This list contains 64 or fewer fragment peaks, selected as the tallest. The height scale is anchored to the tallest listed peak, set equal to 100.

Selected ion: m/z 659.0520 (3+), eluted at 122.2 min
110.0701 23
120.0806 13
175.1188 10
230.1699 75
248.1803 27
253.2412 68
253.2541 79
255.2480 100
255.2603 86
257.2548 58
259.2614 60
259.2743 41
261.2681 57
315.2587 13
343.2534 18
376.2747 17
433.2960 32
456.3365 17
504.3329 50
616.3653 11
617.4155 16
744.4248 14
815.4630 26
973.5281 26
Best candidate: [TMT6plex]-ILC[Carbamidomethyl]QATGVGGTAIAGK[TMT6plex]
Est. probability: 99%
Modifications: a TMT 6/10/11-plex tag on the N-terminus, carbamidomethylation on C3 and a TMT 6/10/11-plex tag on K16
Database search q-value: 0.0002
Protein: Cytochrome c oxidase assembly protein COX11, mitochondrial (MGAL_10B058512, A0A8B6FTY4)
Taxon: Mytilus galloprovincialis
Measured neutral mass: 1974.134 Da
Order taken from the database: T6-G7, V8-A12
Peak identities: 376.2747 -> y1, 433.2960 -> y2, 504.3329 -> y3, 617.4155 -> y4, 343.2534 -> b1, 456.3365 -> b2, 616.3653 -> b3, 744.4248 -> b4, 815.4630 -> b5, 973.5281 -> b7, 315.2587 -> a1, 230.1699 -> whole tag

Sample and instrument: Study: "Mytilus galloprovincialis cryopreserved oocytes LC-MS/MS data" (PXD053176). Sample species: Mytilus galloprovincialis. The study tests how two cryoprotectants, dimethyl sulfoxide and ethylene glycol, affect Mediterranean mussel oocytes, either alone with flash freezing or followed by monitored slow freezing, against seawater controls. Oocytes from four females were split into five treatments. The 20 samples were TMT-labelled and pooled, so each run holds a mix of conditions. Sample conditions: material: oocytes; multiplexed conditions: seawater control, DMSO 1.5 M, ethylene glycol 1.5 M, each cryoprotectant with flash freezing or monitored slow freezing; fraction: 7. Proteins were proteolysed with trypsin. Instrument = LTQ Orbitrap Elite.